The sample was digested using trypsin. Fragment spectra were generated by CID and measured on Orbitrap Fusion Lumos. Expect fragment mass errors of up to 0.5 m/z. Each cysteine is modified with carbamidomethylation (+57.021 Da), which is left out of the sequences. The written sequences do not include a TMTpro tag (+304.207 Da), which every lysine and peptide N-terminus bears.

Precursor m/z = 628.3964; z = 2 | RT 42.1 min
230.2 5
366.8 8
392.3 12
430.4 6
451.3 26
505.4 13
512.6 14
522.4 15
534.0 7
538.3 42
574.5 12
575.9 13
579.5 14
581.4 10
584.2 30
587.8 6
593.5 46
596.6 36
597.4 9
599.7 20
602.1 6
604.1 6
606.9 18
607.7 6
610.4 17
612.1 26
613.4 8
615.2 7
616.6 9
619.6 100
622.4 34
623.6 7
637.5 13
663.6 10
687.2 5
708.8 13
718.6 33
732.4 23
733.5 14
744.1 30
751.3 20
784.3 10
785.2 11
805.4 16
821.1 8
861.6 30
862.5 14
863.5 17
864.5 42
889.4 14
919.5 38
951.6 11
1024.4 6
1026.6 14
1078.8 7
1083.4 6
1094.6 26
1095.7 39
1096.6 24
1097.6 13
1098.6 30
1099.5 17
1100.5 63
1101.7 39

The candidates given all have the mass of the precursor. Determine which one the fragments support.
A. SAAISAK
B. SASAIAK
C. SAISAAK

Option C. Tally of matched b and y ions: 6 for A, 5 for B and 8 for C.

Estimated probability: 85%
Could also be: SIASAAK, probability 5%
Annotation (first sequence):
b1: 392.3
y1: 451.3
y2-NH3: 505.4
y2: 522.4
y3: 593.5
prec-H2O++: 619.6
b6: 805.4
y6: 864.5